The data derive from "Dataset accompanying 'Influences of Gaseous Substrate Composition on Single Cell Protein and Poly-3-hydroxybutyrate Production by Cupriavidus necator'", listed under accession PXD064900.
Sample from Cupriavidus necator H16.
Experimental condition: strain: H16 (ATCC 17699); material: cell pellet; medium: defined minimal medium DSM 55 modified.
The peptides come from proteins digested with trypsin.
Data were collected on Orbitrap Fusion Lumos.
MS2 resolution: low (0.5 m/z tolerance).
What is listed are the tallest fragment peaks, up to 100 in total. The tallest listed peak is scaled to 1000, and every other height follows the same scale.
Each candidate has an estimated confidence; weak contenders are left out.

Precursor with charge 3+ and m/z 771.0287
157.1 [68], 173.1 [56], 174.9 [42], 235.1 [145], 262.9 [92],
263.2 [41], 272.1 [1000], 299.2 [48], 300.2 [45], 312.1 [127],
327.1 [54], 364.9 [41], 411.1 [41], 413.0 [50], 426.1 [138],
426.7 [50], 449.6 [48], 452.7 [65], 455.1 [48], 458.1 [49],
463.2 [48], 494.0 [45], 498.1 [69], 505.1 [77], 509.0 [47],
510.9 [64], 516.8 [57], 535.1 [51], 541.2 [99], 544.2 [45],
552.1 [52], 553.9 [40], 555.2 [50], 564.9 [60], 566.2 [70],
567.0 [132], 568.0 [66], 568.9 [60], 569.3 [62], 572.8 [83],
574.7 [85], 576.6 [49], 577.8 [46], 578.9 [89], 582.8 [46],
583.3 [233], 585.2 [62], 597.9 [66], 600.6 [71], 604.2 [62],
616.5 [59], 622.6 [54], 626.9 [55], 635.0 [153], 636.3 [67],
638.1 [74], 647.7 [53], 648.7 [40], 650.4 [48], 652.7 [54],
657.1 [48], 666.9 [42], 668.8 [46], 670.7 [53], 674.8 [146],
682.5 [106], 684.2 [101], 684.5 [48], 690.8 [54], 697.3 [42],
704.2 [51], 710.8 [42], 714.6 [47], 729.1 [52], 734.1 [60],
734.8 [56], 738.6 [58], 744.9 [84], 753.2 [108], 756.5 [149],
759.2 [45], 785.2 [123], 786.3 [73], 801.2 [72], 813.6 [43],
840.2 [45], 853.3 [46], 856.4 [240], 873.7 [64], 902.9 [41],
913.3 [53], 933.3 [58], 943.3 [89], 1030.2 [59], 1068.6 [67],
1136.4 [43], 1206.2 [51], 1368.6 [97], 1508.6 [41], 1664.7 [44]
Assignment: STPHFPIYM(ox)DYSATTPVDPR (confident, 99%)
Chemical formula: C104H151N25O33S | Calculated mass: 2310.0627 Da | Precursor mass error: +0.7 ppm | Matched intensity: 27% | Cleavages seen: 7 of 19 | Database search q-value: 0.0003 | Protein match: Cysteine desulfurase IscS (iscS, Q0KCH2) | Location: 2-21 | Species: Cupriavidus necator | Measured neutral mass: 2310.064 Da | Residues whose order the peaks leave open: S1-D10, Y11-S12, P16-D18
Ion assignments: 272.1 = y2, 856.4 = y8, 583.3 = y5, 785.2 = y7, 684.2 = y6, 1368.6 = y12 or b11, 943.3 = y9 or b8, 786.3 = y7 13C, 174.9 = y1, 1508.6 = b13-H2O, 553.9 = y10++